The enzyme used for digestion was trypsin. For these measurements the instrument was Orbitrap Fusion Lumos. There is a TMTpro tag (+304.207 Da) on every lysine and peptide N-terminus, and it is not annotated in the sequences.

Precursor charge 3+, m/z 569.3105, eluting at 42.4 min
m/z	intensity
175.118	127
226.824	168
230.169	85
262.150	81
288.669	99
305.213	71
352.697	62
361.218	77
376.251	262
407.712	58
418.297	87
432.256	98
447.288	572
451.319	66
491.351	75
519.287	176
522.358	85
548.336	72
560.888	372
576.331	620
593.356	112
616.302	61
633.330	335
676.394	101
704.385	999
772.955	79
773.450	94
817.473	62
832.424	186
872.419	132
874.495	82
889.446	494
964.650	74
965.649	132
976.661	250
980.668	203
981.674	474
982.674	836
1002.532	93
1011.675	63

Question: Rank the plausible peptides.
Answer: AAEQLGQANSAVSR (very high, 99%)

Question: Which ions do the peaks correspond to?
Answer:
- 175.12: y_1+
- 262.15: y_2+
- 305.21: tag ion
- 361.22: y_3+
- 376.25: b_1+
- 407.71: y_8-H2O++
- 432.26: y_4+
- 447.29: b_2+
- 519.29: y_5+
- 548.34: a_3+
- 576.33: b_3+
- 616.30: y_6-NH3+
- 633.33: y_6+
- 676.39: a_4+
- 704.39: b_4+
- 817.47: b_5+
- 832.42: y_8+
- 872.42: y_9-NH3+
- 874.50: b_6+
- 889.45: y_9+
- 1002.53: y_10+

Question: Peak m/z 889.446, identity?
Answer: m/z 889.446, ion y_9+, the last 9 residues (GQANSAVSR), charge 1+.

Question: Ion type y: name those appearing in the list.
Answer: y1, y2, y3, y4, y5, y6, y8, y9 and y10.